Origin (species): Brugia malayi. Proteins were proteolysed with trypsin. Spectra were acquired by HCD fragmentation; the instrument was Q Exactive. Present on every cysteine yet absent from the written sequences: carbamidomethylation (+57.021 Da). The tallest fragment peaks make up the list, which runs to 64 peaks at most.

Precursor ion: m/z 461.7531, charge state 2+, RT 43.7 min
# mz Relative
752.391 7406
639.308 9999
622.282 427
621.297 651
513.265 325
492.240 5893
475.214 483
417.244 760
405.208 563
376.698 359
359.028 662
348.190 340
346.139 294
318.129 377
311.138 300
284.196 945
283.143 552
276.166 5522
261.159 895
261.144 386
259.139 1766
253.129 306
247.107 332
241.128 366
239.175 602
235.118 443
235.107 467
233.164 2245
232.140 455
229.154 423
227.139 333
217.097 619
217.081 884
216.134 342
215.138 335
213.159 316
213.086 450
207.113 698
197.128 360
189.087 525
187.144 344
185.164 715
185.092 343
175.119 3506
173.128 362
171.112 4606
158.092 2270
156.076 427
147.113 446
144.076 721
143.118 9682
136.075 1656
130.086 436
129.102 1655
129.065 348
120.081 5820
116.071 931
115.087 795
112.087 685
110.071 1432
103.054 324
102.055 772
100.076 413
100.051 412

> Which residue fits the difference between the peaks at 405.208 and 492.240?
The gap equals 87.032 and corresponds to serine (S), which has a residue mass of 87.032.

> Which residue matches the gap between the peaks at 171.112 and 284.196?
Gap: 113.084 | Match: leucine or isoleucine (L/I) | Residue mass: 113.084

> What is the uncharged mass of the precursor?
With 1.00728 as the proton mass, (m/z − 1.00728) × 2 = 921.492 Da.

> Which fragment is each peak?
639.31  y5
143.12  a2
752.39  y6
492.24  y4
120.08  immonium F
276.17  y2
171.11  b2
175.12  y1
158.09  y1-NH3
233.16  int(IF-CO)
259.14  y2-NH3
284.20  b3
261.16  int(IF)
217.08  int(SE)
102.06  immonium E
185.16  int(VI-CO)
207.11  int(FS-CO)
112.09  immonium R-NH3
621.30  y5-H2O
217.10  int(FS-H2O)
405.21  y3
189.09  int(SE-CO)
475.21  y4-NH3
235.11  int(FS)
622.28  y5-NH3
318.13  int(SET)
376.70  y6 2+
348.19  int(IFS)
213.16  int(VI)

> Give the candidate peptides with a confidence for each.
AVIFSETR - firm, 99%

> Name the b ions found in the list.
b2 and b3.